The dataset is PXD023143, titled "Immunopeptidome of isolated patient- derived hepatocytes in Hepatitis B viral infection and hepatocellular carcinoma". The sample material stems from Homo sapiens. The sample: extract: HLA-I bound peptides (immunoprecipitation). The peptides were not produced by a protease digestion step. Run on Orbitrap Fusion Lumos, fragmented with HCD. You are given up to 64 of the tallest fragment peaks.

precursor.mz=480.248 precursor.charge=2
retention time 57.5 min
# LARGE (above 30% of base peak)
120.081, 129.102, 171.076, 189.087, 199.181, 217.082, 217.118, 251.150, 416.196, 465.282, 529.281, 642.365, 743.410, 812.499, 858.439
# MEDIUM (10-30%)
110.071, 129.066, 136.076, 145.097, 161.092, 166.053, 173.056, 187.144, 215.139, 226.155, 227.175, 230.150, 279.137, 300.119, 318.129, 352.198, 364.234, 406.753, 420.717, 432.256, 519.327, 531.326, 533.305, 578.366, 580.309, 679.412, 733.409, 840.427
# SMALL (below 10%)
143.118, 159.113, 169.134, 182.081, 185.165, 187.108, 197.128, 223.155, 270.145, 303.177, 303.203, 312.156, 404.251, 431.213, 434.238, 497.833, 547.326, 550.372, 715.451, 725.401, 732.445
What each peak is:
166.05,y1
279.14,y2
416.20,y3
529.28,y4
642.37,y5
743.41,y6
858.44,y7
217.08,b2
318.13,b3
431.21,b4
215.14,y2-CH4SO
352.20,y3-CH4SO
465.28,y4-CH4SO
578.37,y5-CH4SO
679.41,y6-CH4SO
725.40,y6-H2O
840.43,y7-H2O
420.72,y7-H2O++
300.12,b3-H2O
189.09,a2
199.18,int LI-CO
223.16,int IH-CO
227.18,int LI
251.15,int IH
364.23,int LIH
110.07,imm H
Peptide call: TDTLIHLM(+15.99), probability 0.99
Mods: oxidation on M8
Molecular formula: C41H70N10O14S
Bonds covered: 7 of 7
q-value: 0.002
Measured neutral mass: 958.481 Da